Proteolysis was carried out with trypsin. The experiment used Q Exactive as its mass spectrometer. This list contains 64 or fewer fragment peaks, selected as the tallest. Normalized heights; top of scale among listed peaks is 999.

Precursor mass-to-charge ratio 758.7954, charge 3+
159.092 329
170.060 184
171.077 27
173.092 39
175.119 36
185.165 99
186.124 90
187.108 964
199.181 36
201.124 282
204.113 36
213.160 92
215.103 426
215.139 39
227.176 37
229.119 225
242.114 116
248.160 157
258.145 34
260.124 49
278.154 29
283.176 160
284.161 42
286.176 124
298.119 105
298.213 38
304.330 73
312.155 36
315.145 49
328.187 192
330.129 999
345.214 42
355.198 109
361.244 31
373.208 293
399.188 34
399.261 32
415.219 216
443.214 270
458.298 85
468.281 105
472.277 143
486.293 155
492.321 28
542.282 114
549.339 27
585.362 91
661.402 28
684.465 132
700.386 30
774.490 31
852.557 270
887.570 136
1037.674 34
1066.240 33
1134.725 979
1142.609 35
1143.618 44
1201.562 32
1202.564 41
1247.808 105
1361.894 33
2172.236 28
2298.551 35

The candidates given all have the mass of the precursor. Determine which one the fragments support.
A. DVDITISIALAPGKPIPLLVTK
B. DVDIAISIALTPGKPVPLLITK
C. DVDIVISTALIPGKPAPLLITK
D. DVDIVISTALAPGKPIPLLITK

Result: C, DVDIVISTALIPGKPAPLLITK.

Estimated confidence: secure, 99%
Annotation: 173.09 = internal-TA, 185.17 = internal-IV-28, 186.12 = internal-GK, 187.11 = a2, 199.18 = internal-LI-28, 201.12 = internal-IS, 213.16 = internal-IV, 215.10 = b2, 215.14 = internal-IT, 227.18 = internal-LI, 229.12 = internal-DI, 242.11 = internal-STA-18, 248.16 = y2, 260.12 = internal-STA, 283.18 = internal-PGK, 286.18 = internal-TAL, 298.21 = internal-ALI, 328.19 = internal-VDI, 330.13 = b3, 361.24 = y3, 373.21 = internal-ISTA, 399.26 = internal-TALI, 415.22 = a4, 443.21 = b4, 492.32 = internal-PAPLL, 542.28 = b5, 684.47 = y6, 852.56 = y8, 1037.67 = y10, 1134.73 = y11, 1247.81 = y12